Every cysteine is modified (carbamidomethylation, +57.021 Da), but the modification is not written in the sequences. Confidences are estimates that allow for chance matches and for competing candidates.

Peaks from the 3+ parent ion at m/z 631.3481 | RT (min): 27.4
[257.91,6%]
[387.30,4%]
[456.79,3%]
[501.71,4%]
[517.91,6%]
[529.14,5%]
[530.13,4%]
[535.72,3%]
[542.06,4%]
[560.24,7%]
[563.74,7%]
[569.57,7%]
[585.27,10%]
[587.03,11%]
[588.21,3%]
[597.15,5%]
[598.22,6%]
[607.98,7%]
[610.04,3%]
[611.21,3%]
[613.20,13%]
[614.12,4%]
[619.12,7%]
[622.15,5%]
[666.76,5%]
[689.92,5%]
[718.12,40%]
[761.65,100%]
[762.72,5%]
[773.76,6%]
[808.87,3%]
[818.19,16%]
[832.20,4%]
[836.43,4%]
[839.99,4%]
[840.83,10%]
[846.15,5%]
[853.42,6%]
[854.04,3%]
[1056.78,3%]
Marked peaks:
1056.78 y10
718.12 y14++
761.65 y15++ +S
818.19 y16++ +L
853.42 y17++ +A
836.43 b9
560.24 b12++ +PAD
Interpretation: ADALSGALHPADLKQAVSK
Probability correct: 90%
Next best: none found
Calculated mass: 1891.0163 Da; Precursor error: +3.2 ppm; Intensity explained: 49%; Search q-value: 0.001; Protein: tyrosine--tRNA ligase (Tb07.28B13.380, Q57WH7); Stretches of unproven order: A1-D2, G6-H9, P10-D12, L13-K19

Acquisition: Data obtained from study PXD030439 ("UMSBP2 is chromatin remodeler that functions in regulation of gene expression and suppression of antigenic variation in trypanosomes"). The sample is from Trypanosoma brucei. Experimental condition: material: cell lysate; treatment: affinity pull-down with TbUMSBP2 bait; extract: high-salt eluate, SDS-PAGE gel band, tryptic digest. Protease: trypsin. How were the spectra acquired? On LTQ Orbitrap, using CID. Expect fragment mass errors of up to 0.5 m/z.